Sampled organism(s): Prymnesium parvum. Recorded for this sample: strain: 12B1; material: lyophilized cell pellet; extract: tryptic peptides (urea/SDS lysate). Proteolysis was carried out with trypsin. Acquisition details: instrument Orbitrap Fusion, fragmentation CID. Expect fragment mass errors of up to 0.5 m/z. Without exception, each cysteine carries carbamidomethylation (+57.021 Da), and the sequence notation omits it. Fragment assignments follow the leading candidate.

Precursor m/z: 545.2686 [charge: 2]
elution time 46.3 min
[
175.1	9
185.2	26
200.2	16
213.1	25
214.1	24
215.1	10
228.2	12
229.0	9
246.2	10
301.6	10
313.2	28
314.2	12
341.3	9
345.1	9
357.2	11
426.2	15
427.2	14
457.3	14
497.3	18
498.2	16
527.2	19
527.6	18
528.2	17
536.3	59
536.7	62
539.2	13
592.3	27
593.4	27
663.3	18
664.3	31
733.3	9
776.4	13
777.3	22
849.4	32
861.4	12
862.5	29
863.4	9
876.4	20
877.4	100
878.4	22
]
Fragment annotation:
- 175.1: y1
- 185.2: a2
- 213.1: b2
- 228.2: y2-H2O
- 246.2: y2
- 341.3: y3-H2O
- 457.3: b4
- 536.7: precursor-H2O^2
- 877.4: y7
- 878.4: y7+i
Match: VLDENCLAR
Conf.: 0.99
Molecular formula: C44H76N14O16S
Error: -5.3 ppm
Explained intensity: 34%
Backbone bonds with an ion: 4 of 8
From protein: Nucleotide-diphospho-sugar transferase domain-containing protein (AB1Y20_019142, A0AB34JTU3)
Taxon: Prymnesium parvum
Precursor neutral mass: 1088.523 Da